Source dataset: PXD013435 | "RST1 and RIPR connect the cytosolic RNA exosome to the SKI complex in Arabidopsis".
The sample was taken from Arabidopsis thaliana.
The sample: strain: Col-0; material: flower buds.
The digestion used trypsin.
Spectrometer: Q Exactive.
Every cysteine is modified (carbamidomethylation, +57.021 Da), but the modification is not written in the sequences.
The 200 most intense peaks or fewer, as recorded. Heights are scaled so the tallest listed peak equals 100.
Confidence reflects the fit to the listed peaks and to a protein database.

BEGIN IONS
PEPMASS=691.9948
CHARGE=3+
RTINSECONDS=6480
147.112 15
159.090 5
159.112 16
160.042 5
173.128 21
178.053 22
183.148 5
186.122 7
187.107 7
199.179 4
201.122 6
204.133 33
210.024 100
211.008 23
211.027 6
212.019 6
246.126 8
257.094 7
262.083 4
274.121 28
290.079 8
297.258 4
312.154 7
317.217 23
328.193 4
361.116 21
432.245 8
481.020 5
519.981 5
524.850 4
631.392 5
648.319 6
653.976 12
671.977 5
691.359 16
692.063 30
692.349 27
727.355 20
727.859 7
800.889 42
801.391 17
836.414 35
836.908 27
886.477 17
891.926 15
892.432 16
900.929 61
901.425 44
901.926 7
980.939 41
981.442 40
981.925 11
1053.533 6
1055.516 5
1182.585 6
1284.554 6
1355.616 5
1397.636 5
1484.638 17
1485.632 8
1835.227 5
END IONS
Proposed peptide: ICEAFGANRYPFSEDLGK
Chance of being right: 99%
Not ruled out: n/a
Molecular formula: C92H136N24O29S
Monoisotopic mass: 2072.9626 Da
Intensity explained: 57%
Backbone bonds with an ion: 10 of 17
Order taken from the database: G6-F12, S13-E14
What each peak is: y16(2+) at 900.929, y16(2+)+i at 901.425, y14(2+) at 800.889, y17(2+) at 980.939, y17(2+)+i at 981.442, y15(2+) at 836.414, y2 at 204.133, b2 at 274.121, y15(2+)+i at 836.908, y3 at 317.217, internal CEA at 361.116, y13(2+) at 727.355, y14(2+)+i at 801.391, y16-18(2+)+i at 892.432, y3(2+) at 159.112, y1 at 147.112, y16-18(2+) at 891.926, a2 at 246.126, internal CE at 290.079, y4 at 432.245, y16(2+)+2i at 901.926, y2-18 at 186.122, y2-17 at 187.107, y13(2+)+i at 727.859, y6 at 648.319, internal CE-28 at 262.083